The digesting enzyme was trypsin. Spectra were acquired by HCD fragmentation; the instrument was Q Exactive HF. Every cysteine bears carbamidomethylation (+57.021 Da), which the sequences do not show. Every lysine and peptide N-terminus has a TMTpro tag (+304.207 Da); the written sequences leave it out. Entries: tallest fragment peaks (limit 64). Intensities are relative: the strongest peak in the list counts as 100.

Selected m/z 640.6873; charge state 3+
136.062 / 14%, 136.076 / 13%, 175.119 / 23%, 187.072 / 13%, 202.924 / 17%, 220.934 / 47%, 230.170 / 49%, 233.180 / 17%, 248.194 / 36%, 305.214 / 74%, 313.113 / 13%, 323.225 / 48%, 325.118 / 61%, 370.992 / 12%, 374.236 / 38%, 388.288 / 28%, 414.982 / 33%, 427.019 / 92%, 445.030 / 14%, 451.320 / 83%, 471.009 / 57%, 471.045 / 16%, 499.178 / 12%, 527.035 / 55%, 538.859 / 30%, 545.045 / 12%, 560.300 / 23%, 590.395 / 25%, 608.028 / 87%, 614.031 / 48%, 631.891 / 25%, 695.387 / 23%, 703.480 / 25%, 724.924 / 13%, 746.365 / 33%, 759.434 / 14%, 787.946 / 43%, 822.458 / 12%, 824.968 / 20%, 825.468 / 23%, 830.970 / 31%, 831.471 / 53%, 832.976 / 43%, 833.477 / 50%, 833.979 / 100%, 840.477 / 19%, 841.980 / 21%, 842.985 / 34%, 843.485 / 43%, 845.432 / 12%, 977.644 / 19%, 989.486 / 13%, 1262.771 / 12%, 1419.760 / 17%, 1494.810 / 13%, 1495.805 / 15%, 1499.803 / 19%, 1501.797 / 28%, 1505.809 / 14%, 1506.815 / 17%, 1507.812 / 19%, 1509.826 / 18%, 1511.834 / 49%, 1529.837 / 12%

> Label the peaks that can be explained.
y1 +K (451.320); y6 (977.644); y7(2+) +V (538.859); y9 +GE (1262.771); y9(2+) (631.891); y11(2+) +GE (724.924); y2-NH3 (590.395); y3-NH3 (703.480); b3-H3PO4 (560.300); b5-H3PO4 (746.365); b6-H3PO4 (845.432); b8-H3PO4 (989.486); parent-H3PO4(3+) (608.028); whole tag (305.214)

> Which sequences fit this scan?
S(ph)GEGEVSGLLRK
Match confidence: 0.99